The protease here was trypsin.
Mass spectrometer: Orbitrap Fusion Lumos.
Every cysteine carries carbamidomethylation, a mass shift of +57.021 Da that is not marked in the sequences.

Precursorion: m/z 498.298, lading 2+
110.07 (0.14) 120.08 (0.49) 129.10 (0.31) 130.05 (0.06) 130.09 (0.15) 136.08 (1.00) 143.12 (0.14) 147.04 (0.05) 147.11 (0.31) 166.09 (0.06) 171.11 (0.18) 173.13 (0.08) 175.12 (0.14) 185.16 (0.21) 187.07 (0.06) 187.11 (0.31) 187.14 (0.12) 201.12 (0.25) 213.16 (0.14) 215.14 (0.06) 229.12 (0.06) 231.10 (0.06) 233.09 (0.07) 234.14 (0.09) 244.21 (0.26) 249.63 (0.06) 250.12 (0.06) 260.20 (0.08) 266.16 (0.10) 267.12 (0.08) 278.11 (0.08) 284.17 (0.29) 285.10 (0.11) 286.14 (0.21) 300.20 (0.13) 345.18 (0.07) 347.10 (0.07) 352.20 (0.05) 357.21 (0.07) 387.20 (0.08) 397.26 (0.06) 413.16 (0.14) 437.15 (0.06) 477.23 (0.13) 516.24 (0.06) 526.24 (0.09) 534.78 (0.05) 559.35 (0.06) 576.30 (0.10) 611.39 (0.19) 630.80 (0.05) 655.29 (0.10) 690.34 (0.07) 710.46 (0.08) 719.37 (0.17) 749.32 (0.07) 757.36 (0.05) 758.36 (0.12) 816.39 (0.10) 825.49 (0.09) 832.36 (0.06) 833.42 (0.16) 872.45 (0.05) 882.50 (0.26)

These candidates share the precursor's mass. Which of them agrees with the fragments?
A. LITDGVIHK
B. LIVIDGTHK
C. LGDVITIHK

Answer: C (LGDVITIHK).

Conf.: confident
Fragment assignments: 147.11 y1 | 129.10 y1-H2O | 284.17 y2 | 882.50 y8 | 286.14 b3 | 611.39 y5 | 171.11 b2 | 130.09 y1-NH3 | 110.07 imm. H | 143.12 a2 | 266.16 y2-H2O | 825.49 y7 | 710.46 y6 | 397.26 y3 | 352.20 internal TIH